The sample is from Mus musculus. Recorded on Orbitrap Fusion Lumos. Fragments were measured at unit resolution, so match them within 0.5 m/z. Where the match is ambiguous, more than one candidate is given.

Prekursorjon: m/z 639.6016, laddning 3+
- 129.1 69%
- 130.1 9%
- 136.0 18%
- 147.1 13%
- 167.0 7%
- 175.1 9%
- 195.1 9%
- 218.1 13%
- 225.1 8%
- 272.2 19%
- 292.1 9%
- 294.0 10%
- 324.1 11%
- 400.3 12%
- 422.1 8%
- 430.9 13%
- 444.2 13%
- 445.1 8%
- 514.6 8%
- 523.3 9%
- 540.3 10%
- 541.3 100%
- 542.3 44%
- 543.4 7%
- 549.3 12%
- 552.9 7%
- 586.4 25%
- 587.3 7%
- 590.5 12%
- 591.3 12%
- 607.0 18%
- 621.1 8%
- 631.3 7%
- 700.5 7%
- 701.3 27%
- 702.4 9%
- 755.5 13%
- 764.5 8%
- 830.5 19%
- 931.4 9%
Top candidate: YKEDADS[Phospho]PTEDGEKPR (prob. 98%)
Chemical formula: C76H118N21O35P | Error: -0.4 ppm | Neutral mass: 1915.783 Da
Ion assignments:
* 701.3 = y6+
* 586.4 = y5+
* 272.2 = y2+
* 830.5 = y7+
* 136.0 = imm(Y)
* 400.3 = y3+
* 549.3 = y10-H3PO4++ or b14+++
* 175.1 = y1+
* 931.4 = y8+
* 702.4 = y6+ isotope
* 292.1 = b2+
* 764.5 = y14-H3PO4++
* 514.6 = y9++
* 587.3 = y5+ isotope
* 552.9 = y15-H3PO4+++